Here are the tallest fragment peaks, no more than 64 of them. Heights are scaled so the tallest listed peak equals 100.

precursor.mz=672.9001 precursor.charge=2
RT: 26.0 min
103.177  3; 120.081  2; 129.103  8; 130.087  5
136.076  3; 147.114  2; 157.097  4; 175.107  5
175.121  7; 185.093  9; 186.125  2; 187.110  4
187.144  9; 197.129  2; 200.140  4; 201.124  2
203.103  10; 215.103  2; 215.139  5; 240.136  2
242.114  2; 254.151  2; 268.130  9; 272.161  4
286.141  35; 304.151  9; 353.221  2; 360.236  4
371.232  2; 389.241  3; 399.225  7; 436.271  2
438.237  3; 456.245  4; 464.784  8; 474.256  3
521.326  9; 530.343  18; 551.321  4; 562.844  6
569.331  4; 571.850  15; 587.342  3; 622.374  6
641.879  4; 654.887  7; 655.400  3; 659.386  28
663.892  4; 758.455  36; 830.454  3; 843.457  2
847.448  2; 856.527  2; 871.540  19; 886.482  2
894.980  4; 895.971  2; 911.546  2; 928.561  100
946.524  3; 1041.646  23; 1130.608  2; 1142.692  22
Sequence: TTTIGLVEGLGKR
Estimated confidence: 99%
Modified residues: none | Formula: C58H105N17O19 | Monoisotopic mass: 1343.7773 Da | Precursor error: +6.2 ppm | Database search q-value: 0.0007 | Source protein: Formate--tetrahydrofolate ligase (fhs, A0A1M6DXT7) | Location: 81-93 | Precursor neutral mass: 1343.786 Da
Labelled peaks:
103.177  3 n/a; 120.081  2 n/a; 129.103  8 n/a; 130.087  5 n/a
136.076  3 n/a; 147.114  2 n/a; 157.097  4 n/a; 175.107  5 a2
175.121  7 y1; 185.093  9 b2-H2O; 186.125  2 GK internal; 187.110  4 n/a
187.144  9 TI-CO internal; 197.129  2 TI-H2O internal; 200.140  4 n/a; 201.124  2 n/a
203.103  10 b2; 215.103  2 n/a; 215.139  5 TI internal; 240.136  2 n/a
242.114  2 n/a; 254.151  2 TIG-H2O internal; 268.130  9 n/a; 272.161  4 TIG internal
286.141  35 b3-H2O; 304.151  9 b3; 353.221  2 n/a; 360.236  4 y3
371.232  2 n/a; 389.241  3 n/a; 399.225  7 b4-H2O; 436.271  2 y8^2
438.237  3 n/a; 456.245  4 b5-H2O; 464.784  8 y9^2; 474.256  3 b5
521.326  9 y10^2; 530.343  18 y5; 551.321  4 n/a; 562.844  6 y11-H2O^2
569.331  4 b6-H2O; 571.850  15 y11^2; 587.342  3 b6; 622.374  6 y12^2
641.879  4 n/a; 654.887  7 n/a; 655.400  3 n/a; 659.386  28 y6
663.892  4 parent-H2O^2; 758.455  36 y7; 830.454  3 n/a; 843.457  2 n/a
847.448  2 n/a; 856.527  2 n/a; 871.540  19 y8; 886.482  2 n/a
894.980  4 n/a; 895.971  2 n/a; 911.546  2 n/a; 928.561  100 y9
946.524  3 n/a; 1041.646  23 y10; 1130.608  2 n/a; 1142.692  22 y11

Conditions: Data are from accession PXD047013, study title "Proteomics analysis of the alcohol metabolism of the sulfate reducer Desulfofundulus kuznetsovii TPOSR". Species of origin: Desulfofundulus sp. TPOSR. Digestion was done with trypsin. Instrument used: Orbitrap Exploris 480. Fragmentation used: HCD.